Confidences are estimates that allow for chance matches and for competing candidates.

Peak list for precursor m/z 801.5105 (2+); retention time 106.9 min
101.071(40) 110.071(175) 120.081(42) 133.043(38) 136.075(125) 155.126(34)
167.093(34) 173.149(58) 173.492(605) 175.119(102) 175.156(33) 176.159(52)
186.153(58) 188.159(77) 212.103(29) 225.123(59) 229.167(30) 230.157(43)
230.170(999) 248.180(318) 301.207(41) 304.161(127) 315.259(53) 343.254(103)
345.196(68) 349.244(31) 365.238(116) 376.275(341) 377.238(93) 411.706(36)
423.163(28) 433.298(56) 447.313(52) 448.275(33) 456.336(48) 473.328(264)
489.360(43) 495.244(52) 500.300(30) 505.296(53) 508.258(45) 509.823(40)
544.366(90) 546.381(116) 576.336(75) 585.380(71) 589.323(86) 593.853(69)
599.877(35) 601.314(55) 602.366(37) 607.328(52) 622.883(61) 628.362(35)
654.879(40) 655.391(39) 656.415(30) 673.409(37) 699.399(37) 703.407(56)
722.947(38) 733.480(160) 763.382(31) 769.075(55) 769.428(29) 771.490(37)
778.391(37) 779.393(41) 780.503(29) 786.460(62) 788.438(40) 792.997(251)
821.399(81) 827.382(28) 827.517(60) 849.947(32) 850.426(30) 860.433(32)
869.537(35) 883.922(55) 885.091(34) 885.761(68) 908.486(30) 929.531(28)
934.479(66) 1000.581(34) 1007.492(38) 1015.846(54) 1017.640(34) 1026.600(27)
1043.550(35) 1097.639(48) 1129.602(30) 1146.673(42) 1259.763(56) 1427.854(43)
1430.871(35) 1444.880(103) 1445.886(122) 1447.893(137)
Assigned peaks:
376.275 → y1+
489.360 → y2+
733.480 → y4+
1017.640 → y7+
1146.673 → y8+
1259.763 → y9+
343.254 → b1+
456.336 → b2+
585.380 → b3+
656.415 → b4+
869.537 → b6+
315.259 → a1+
792.997 → precursor-NH3++
120.081 → imm(F)
230.170 → intact tag
Call: [+229.1629]-LLEAGRPFIK[+229.1629] (99%)
Modifications: a TMT 6/10/11-plex tag on the N-terminus and a TMT 6/10/11-plex tag on K10 | Molecular formula: C70[13C]8H130N16[15N]2O17 | Precursor mass error: -0.4 ppm | Explained intensity: 29% | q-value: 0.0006 | Residues whose order the peaks leave open: G5-R6, P7-F8

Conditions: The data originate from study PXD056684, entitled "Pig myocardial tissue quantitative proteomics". Sample source (organism): Sus scrofa domesticus. Sample conditions: strain: Large White; material: myocardial tissue. The enzyme used for digestion was trypsin. Fragmentation was carried out by HCD, with Orbitrap Fusion as the instrument.